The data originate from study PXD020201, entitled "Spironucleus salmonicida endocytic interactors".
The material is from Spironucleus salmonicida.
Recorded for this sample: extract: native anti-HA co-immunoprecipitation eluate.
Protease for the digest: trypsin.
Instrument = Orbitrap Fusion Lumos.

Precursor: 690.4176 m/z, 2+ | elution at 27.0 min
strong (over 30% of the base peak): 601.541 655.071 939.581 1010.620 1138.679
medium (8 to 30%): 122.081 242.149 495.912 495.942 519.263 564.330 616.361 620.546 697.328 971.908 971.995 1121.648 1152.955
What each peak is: 616.36 y6 | 939.58 y9 | 1010.62 y10 | 1138.68 y11 | 242.15 b2 | 1121.65 y11-NH3
Candidates:
1. IQQAPIITLSPAK, 90%
Molecular formula: C63H110N16O18
Calculated monoisotopic mass: 1378.8184 Da
Explained intensity: 48%
From protein: TOG domain-containing protein (SS50377_13920, V6LQF8)
Position in protein: 918-930
Species: Spironucleus salmonicida
Measured neutral mass: 1378.821 Da
Order not shown by the fragments: I1-Q2, P5-I7, T8-K13